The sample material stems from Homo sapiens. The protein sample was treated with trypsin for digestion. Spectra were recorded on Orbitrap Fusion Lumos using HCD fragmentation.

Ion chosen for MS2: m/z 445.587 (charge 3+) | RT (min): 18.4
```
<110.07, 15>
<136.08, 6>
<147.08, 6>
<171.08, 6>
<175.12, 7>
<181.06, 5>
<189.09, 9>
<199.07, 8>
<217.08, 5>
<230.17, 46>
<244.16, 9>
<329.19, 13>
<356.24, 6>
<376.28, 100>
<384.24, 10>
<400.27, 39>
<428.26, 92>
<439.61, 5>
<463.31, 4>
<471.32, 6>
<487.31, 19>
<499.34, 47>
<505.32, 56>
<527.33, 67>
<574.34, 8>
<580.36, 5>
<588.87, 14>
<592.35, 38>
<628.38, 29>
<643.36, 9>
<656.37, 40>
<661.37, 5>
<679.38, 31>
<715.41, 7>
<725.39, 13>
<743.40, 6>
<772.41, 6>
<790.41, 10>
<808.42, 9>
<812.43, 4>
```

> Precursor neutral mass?
It comes to 1333.739 Da, via (m/z − 1.00728) × 3.

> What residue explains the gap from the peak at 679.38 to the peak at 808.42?
The spacing of 129.04 matches glutamate (E), whose residue mass is 129.04.

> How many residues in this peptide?
10 residues long.

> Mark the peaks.
| m/z | ion |
|---|---|
| 376.28 | y1 |
| 505.32 | y2 |
| 592.35 | y3 |
| 679.38 | y4 |
| 808.42 | y5 |
| 329.19 | b3 |
| 428.26 | b4 |
| 527.33 | b5 |
| 656.37 | b6 |
| 743.40 | b7 |
| 487.31 | y2-H2O |
| 244.16 | y2-H2O²⁺ |
| 574.34 | y3-H2O |
| 661.37 | y4-H2O |
| 790.41 | y5-H2O |
| 725.39 | b7-H2O |
| 812.43 | b8-H2O |
| 400.27 | a4 |
| 499.34 | a5 |
| 628.38 | a6 |
| 715.41 | a7 |
| 189.09 | int ES-CO |
| 199.07 | int ES-H2O |
| 217.08 | int ES |
| 230.17 | tag ion |

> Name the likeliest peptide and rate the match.
RATVVESSEK[+229.1629] (confidence 99%)

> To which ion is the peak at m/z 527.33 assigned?
The m/z 527.33 peak is b5, meaning the first 5 residues (RATVV), charge 1+.